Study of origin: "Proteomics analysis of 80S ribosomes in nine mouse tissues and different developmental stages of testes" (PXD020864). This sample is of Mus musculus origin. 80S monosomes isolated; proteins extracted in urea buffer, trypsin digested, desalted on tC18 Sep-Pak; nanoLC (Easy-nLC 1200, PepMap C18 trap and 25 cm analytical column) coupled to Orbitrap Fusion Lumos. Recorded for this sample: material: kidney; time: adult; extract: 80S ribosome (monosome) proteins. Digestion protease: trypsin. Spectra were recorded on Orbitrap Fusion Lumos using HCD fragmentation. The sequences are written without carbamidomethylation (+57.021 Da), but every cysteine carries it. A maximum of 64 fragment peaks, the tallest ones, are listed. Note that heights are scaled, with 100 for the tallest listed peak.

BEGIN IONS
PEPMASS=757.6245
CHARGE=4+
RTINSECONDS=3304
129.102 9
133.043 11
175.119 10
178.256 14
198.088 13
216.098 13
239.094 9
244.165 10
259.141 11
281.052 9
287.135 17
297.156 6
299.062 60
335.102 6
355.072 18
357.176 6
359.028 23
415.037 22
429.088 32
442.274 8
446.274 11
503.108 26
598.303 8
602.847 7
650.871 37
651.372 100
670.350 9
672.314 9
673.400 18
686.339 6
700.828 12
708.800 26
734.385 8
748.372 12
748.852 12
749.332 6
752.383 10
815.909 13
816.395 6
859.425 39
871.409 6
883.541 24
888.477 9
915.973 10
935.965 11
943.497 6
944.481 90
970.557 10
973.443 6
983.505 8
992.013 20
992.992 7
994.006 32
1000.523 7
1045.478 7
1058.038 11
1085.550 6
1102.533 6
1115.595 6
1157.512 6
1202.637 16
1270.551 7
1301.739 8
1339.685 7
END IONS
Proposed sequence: SSCLGPEKWPGACKENQQSPINIVTAR
Match probability: 90%
Modifications: only the fixed ones; Mass error: -0.4 ppm; Share of listed intensity explained: 14%; Measured neutral mass: 3026.469 Da; Residues whose order the peaks leave open: S1-C3, L4-W9, G11-Q18, P20-I21, N22-I23, V24-A26
Ion assignments: 883.54 -> y8, 992.01 -> y18²⁺, 673.40 -> y6, 446.27 -> y4, 133.04 -> imm(C(cam)), 970.56 -> y9, 175.12 -> y1, 442.27 -> y8²⁺, 983.51 -> y18-NH3²⁺, 1045.48 -> b9, 943.50 -> y17²⁺, 335.10 -> b3
Probable second peptide in the scan: ASGAVGLSYGAHSNLCVNQIVR/3 at m/z 758.38, with 216.10 -> b3, 287.14 -> b4, 888.48 -> y7, 1115.60 -> y9, 1202.64 -> y10, 1339.69 -> y11